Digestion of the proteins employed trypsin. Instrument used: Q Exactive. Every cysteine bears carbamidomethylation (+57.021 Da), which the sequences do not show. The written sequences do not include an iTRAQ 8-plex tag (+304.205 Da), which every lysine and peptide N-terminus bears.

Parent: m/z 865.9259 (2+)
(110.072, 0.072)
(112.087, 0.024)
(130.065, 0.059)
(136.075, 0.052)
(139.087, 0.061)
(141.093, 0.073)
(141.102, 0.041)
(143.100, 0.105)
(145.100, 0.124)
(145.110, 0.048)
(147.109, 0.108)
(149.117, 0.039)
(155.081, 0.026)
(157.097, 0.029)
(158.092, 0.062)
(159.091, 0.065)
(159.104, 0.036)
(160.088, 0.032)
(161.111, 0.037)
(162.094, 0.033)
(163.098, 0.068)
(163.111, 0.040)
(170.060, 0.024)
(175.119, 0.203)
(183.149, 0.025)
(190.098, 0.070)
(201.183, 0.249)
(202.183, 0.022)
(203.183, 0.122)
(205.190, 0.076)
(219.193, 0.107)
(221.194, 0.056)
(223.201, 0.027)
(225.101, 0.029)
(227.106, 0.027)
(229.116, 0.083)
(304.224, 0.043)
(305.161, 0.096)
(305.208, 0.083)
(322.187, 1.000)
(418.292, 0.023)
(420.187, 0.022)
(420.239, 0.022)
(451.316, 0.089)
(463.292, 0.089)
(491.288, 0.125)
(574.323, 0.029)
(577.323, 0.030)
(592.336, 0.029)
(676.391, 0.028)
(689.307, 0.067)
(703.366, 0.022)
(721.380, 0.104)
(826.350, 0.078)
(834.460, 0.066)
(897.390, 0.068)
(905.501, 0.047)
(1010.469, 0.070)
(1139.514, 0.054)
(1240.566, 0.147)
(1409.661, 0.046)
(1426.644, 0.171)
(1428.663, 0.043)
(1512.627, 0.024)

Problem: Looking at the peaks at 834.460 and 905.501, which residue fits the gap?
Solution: Taking the difference yields 71.041, in agreement with alanine (A), residue mass 71.037.

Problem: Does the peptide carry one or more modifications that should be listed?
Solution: No, none.

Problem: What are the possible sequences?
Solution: WTELAGCTADFR (prob. 99%)

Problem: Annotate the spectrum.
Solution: 112.087 is imm(R-NH3), 158.092 is y1-NH3, 159.091 is imm(W), 175.119 is y1, 305.161 is y2-NH3, 322.187 is y2, 420.187 is y3-NH3, 463.292 is a1, 491.288 is b1, 574.323 is b2-H2O, 592.336 is b2, 703.366 is b3-H2O, 721.380 is b3, 826.350 is y7, 834.460 is b4, 897.390 is y8, 905.501 is b5, 1010.469 is y9, 1139.514 is y10, 1240.566 is y11, 1409.661 is b10

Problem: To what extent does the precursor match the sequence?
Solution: Theoretical m/z 865.9273; mass error -1.6 ppm.

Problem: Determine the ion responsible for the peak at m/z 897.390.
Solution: The identity of the m/z 897.390 peak is y8: the last 8 residues (AGCTADFR), charge 1+.

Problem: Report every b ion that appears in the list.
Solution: b1, b2, b3, b4, b5 and b10.